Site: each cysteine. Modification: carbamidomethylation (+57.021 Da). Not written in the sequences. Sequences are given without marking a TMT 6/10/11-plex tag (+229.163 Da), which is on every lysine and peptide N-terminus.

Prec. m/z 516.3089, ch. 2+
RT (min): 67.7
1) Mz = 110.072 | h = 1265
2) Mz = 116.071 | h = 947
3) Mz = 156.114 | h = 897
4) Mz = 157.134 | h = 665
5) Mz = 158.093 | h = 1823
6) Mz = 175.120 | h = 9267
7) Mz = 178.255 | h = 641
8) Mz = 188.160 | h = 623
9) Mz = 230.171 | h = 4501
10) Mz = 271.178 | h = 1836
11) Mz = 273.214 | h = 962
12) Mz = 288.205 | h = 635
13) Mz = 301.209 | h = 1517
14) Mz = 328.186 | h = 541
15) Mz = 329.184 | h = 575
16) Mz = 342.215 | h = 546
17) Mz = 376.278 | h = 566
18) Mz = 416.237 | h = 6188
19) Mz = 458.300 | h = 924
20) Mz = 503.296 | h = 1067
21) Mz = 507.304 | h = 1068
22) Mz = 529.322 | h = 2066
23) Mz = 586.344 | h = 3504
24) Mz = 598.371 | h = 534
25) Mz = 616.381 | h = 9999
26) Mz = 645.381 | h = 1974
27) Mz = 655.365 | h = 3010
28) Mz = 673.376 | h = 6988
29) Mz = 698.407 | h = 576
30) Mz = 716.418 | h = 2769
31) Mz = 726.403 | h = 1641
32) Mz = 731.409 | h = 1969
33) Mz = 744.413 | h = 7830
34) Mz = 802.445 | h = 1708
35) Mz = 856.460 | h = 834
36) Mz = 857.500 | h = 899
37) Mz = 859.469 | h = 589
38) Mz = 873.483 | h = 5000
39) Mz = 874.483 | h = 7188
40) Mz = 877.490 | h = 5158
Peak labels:
y1 +R	175.120
y2 +I	288.205
y5 +GSA	503.296
y6 +L	616.381
y7 +D	731.409
b1 +A	301.209
b2 +D	416.237
b3 +L	529.322
b4 +G	586.344
b5 +S	673.376
b6 +A	744.413
b7 +I	857.500
y1-NH3	158.093
y2-NH3	271.178
y3-NH3	342.215
y6-H2O	598.371
b5-H2O	655.365
b6-H2O	726.403
a1	273.214
a5	645.381
a6	716.418
p-H2O++	507.304
LGSA internal	329.184
tag ion	230.171
Suggested sequence: ADLGSAIR
Posterior probability: 99%
Not ruled out: -
Formula: C41[13C]4H79N12[15N]O14; Monoisotopic mass: 1030.5974 Da; Precursor mass error: +5.7 ppm; Cleavages seen: 7 of 7; From protein: Transcriptional regulator, XRE family (Dhaf_1035, B8FZM1); Location: 2-9; Precursor neutral mass: 1030.603 Da; Stretches of unproven order: none

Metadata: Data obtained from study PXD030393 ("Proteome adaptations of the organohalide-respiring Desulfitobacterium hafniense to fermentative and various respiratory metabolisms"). Species of origin: Desulfitobacterium hafniense DCB-2. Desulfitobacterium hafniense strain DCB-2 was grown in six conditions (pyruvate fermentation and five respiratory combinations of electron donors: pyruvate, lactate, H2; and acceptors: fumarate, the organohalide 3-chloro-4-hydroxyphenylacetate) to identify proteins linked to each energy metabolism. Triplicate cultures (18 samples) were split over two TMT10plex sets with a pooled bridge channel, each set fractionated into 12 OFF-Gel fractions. Cleavage enzyme: trypsin. How were the spectra acquired? On Orbitrap Fusion Lumos, using HCD.